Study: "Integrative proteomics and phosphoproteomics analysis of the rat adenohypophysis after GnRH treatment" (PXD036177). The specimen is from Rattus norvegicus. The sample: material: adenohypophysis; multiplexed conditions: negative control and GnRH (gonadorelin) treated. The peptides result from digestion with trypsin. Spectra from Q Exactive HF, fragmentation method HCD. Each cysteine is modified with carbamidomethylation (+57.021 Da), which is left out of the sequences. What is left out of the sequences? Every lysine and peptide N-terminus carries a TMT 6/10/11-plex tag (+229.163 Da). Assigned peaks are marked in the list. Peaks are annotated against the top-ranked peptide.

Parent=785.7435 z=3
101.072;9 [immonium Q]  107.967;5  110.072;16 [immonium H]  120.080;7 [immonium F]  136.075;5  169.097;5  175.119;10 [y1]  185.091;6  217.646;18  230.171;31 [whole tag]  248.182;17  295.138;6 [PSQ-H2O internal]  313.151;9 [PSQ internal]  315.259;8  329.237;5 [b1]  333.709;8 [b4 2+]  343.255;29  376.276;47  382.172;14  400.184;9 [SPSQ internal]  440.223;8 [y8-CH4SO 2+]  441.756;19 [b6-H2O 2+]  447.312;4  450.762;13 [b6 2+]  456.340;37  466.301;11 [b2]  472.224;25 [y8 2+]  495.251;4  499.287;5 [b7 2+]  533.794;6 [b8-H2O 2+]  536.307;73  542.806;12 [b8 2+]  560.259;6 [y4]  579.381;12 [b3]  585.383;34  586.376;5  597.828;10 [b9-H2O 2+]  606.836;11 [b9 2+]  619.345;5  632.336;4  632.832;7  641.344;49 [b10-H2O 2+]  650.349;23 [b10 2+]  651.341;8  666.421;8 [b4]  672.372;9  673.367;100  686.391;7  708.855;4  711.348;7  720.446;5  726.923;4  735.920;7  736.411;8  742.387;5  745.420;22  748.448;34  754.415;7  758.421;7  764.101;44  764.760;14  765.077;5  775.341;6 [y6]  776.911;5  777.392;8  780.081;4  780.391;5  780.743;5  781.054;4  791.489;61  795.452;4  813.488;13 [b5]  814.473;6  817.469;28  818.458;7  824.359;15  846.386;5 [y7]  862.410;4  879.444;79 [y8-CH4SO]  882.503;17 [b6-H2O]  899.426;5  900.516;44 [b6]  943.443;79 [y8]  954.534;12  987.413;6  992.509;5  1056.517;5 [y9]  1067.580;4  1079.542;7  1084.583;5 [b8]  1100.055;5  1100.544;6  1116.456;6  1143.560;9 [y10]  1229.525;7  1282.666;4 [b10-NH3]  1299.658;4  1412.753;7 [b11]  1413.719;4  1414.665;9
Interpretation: VHLSFSPSQSLPASQTHM(+15.99)R, probability 99%
Chemical formula: C99[13C]4H164N29[15N]O31S | Precursor error: +3.5 ppm | Explained intensity: 41% | Cleavages seen: 15 of 18 | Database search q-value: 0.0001